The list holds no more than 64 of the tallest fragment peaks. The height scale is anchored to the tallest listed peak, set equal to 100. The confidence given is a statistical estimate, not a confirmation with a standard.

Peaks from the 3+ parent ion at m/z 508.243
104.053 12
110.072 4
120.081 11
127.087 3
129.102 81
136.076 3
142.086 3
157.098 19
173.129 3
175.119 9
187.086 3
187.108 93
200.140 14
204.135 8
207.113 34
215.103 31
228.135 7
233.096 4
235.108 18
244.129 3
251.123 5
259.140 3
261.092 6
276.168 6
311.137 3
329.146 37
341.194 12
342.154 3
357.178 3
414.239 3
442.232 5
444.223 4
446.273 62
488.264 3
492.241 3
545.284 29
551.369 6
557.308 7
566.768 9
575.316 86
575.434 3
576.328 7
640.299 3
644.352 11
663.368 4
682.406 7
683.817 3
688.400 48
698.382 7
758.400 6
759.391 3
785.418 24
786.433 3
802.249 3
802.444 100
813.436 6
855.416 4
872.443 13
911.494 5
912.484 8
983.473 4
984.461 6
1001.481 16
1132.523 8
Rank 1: GVSFMENNVGFHGK (confident)
Mods: none; Calculated mass: 1521.7034 Da; Intensity explained: 38%; Bond coverage: 11 of 13; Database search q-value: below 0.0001; From protein: Transketolase, N terminal half (MMP1115, Q6LY76); Location: 247-260; Species: Methanococcus maripaludis; Residues whose order the peaks leave open: G1-V2, G13-K14
Interpreted peaks: {"204.135": "y2", "341.194": "y3", "488.264": "y4", "545.284": "y5", "644.352": "y6", "758.400": "y7", "872.443": "y8", "1001.481": "y9", "1132.523": "y10", "566.768": "y10 2+", "640.299": "y11 2+", "683.817": "y12 2+", "157.098": "b2", "244.129": "b3", "187.108": "y2-NH3", "855.416": "y8-NH3", "983.473": "y9-H2O", "984.461": "y9-NH3", "492.241": "y9-H2O 2+", "129.102": "a2", "342.154": "int GFH", "104.053": "imm M", "110.072": "imm H", "120.081": "imm F"}
Likely co-fragmented peptide: DVNLEGITR/2 at m/z 508.77, with y1 175.119, b2 215.103, y2 276.168, b3 329.146, b4 442.232, y4 446.273, y5 575.316, y6 688.400, y7 802.444

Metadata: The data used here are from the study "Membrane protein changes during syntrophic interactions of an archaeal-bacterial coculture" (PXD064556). The study covers Nitratidesulfovibrio vulgaris str. Hildenborough and Methanococcus maripaludis S2. Recorded for this sample: treatment: monoculture; material: whole cells; medium: CCMA medium, anaerobic, 37 °C; time: stationary phase. The peptides come from proteins digested with trypsin. Instrument = Orbitrap Exploris 480; fragmentation = HCD.